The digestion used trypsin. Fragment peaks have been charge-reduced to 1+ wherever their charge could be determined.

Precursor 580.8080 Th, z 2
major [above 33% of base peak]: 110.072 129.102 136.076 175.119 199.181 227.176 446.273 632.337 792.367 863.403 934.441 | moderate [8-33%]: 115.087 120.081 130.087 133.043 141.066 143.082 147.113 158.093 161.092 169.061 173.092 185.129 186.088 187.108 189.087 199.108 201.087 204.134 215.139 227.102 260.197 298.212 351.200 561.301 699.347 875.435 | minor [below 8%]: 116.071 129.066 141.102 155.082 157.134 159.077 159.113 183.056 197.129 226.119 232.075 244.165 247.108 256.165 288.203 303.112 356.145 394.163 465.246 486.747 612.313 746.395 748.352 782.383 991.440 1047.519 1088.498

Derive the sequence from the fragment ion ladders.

The precursor m/z of 580.8080 at charge 2+ translates to a neutral mass of 1159.601 Da.

We read the y series from the C-terminus, starting from water plus a proton (19.018):
y1 175.119: +156.101 = R
y2 288.203: +113.084 = L/I
y4 446.273: +158.070 = tentatively A + S, or G + T, order unknown
y5 561.301: +115.028 = D
y6 632.337: +71.036 = A
y7 792.367: +160.030 = C(+57.02)
y8 863.403: +71.036 = A
y9 934.441: +71.038 = A
y10 1047.519: +113.078 = L/I
From the final y ion to the full peptide (MH+): 113.09 = L/I

b fragments, read from the N-terminus, starting with one proton (1.007):
b2 227.176: +226.169 = possibly L/I + L/I
b3 298.212: +71.036 = A

From these steps alone: LLAAC(cam)AD[gap 158.070]LR. Any L could be I.

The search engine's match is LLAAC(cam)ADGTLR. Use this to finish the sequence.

158.070 = GT (calculated 158.069)
Its calculated mass is 1159.602 Da, and the precursor gives 1159.601.

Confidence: confident
Labelled peaks:
175.119 → y_1 +R
288.203 → y_2 +L
446.273 → y_4 +GT
561.301 → y_5 +D
632.337 → y_6 +A
792.367 → y_7 +C(cam)
863.403 → y_8 +A
934.441 → y_9 +A
1047.519 → y_10 +L
227.176 → b_2 +LL
298.212 → b_3 +A
158.093 → y_1-NH3
199.181 → a_2
115.087 → internal AA-CO
141.066 → internal GT-H2O
143.082 → internal AA
157.134 → internal LA-CO
159.077 → internal GT
185.129 → internal LA
197.129 → internal TL-H2O
215.139 → internal TL
232.075 → internal AC(cam)
256.165 → internal LAA
303.112 → internal AAC(cam)
133.043 → imm(C(cam))